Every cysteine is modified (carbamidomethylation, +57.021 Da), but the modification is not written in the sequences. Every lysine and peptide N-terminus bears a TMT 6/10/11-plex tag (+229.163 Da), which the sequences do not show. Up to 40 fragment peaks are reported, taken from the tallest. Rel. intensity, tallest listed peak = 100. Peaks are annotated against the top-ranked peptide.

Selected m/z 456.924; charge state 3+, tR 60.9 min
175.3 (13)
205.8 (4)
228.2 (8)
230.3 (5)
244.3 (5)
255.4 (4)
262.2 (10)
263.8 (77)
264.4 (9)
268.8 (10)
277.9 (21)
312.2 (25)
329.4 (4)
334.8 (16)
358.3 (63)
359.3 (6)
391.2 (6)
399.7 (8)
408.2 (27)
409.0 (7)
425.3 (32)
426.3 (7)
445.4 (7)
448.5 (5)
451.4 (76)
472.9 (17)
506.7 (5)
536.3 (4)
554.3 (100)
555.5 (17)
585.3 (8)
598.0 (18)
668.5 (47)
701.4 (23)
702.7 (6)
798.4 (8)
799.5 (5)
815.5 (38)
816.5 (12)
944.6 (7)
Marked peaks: 175.3 y(1), 268.8 y(4)-H2O^2, 277.9 y(4)^2, 312.2 y(2), 334.8 y(5)^2, 358.3 b(1), 359.3 b(1) 13C, 408.2 y(6)^2 or b(5)^2, 425.3 y(3), 426.3 y(3) 13C, 451.4 parent-H2O^3, 472.9 b(6)^2, 554.3 y(4), 555.5 y(4) 13C, 598.0 b(8)^2, 668.5 y(5), 701.4 b(4), 815.5 y(6) or b(5), 944.6 b(6)
Sequence: QPVFNEIHR (confidence 0.99)
PTMs: only the fixed ones | Formula: C59[13C]4H98N17[15N]O16 | Calculated mass: 1367.7513 Da | Share of listed intensity explained: 73% | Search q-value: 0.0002 | Protein: Arsenite methyltransferase (PAPYR_6075, A0ABQ8UL97) | Position in protein: 169-177 | Taxon: Paratrimastix pyriformis

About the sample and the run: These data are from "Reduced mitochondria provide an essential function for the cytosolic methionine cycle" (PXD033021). This sample is of Paratrimastix pyriformis origin. Sample details: material: cells; tmt channels: differential centrifugation subcellular fractions (LOPIT). Digestion was done with trypsin. Instrument: Orbitrap Fusion, CID. Fragment masses are of low resolution, good to about 0.5 m/z.